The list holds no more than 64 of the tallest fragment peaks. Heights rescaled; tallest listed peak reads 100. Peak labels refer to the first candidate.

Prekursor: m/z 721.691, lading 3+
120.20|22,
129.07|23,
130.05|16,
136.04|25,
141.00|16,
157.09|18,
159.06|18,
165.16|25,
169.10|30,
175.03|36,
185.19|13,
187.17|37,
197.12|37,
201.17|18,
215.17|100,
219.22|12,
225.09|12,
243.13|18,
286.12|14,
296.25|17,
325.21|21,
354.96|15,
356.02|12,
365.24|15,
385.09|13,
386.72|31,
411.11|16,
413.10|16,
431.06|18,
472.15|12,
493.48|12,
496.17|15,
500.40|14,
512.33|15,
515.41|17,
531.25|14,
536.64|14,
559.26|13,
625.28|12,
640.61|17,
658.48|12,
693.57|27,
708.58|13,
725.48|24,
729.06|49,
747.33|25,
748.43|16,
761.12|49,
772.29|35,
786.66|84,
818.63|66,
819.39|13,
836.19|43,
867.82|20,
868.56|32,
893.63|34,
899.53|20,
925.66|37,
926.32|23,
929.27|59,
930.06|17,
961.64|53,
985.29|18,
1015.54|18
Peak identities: y1-H2O = 157.09; y1 = 175.03; a2 = 215.17; b2-H2O = 225.09; b2 = 243.13; a3 or y2-H2O = 286.12; b3-H2O = 296.25; y5^2+ = 354.96; b4-H2O = 411.11; y8^2+ = 512.33; b6-H2O or y10^2+ = 625.28; y12^2+ = 725.48; y13^2+ = 761.12; y14^2+ = 818.63; y15^2+ = 867.82; y16^2+ = 925.66
Sequences that fit: {"ELADVDAAELIVTDTM[+15.9949]RER": "near certain, 99%"}
Intensity explained: 29% | Bonds covered: 9 of 18 | Protein match: Cytokinin riboside 5'-monophosphate phosphoribohydrolase (MSMEG_5087, A0R2E9) | Residues: 87-105 | Species: Mycolicibacterium smegmatis | Measured neutral mass: 2162.051 Da

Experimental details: Sample species: Mycolicibacterium smegmatis. Conditions of this sample: material: whole cells; medium: Middlebrook 7H9; time: mid-exponential phase (OD600 0.8); genotype: nagA deletion mutant. Protease for the digest: trypsin. Tandem mass spectra were obtained on Orbitrap Fusion. Fragment masses are of low resolution, good to about 0.5 m/z.